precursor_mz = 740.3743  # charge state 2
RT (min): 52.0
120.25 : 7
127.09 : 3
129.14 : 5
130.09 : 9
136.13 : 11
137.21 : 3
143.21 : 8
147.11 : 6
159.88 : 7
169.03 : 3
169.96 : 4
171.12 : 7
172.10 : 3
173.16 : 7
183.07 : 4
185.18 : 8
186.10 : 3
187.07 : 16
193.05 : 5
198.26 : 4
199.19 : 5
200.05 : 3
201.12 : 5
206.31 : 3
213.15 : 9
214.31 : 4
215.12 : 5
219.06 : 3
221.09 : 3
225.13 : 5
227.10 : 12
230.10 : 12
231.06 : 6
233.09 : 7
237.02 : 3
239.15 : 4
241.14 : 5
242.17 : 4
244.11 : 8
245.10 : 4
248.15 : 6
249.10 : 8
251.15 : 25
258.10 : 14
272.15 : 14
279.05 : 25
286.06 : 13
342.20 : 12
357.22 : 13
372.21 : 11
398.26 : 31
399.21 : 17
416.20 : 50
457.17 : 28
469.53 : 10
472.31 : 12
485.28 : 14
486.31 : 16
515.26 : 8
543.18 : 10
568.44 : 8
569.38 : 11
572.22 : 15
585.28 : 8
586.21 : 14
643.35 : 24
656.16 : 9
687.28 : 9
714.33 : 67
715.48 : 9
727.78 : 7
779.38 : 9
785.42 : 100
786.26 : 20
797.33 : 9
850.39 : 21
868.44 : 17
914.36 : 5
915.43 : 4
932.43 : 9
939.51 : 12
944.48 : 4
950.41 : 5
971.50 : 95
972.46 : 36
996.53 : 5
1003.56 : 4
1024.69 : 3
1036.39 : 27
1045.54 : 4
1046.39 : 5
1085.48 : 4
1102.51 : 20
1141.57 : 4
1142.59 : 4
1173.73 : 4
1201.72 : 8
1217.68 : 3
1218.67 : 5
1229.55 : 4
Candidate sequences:
- MFVYAAEVAHSVR | 0.90
Bond coverage: 6 of 12
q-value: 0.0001
Protein: Pyridine nucleotide-disulfide oxidoreductase dimerization region (gorA, I7G0D4)
Position in protein: 49-61
Taxon: Mycolicibacterium smegmatis
Observed mass: 1478.734 Da
Annotated peaks: 136.13 -> immonium Y; 251.15 -> a2; 279.05 -> b2; 569.38 -> y5; 779.38 -> y7-18; 797.33 -> y7; 850.39 -> y8-18; 868.44 -> y8; 939.51 -> y9; 1085.48 -> y10-17; 1102.51 -> y10; 1201.72 -> y11

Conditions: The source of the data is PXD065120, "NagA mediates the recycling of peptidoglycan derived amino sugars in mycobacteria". Sample species: Mycolicibacterium smegmatis. Sample conditions: material: whole cells; medium: Middlebrook 7H9; time: mid-exponential phase (OD600 0.8); genotype: nagA deletion mutant. Digest: trypsin. The instrument used was Orbitrap Fusion. Low-resolution MS/MS; allow 0.5 m/z on fragment masses.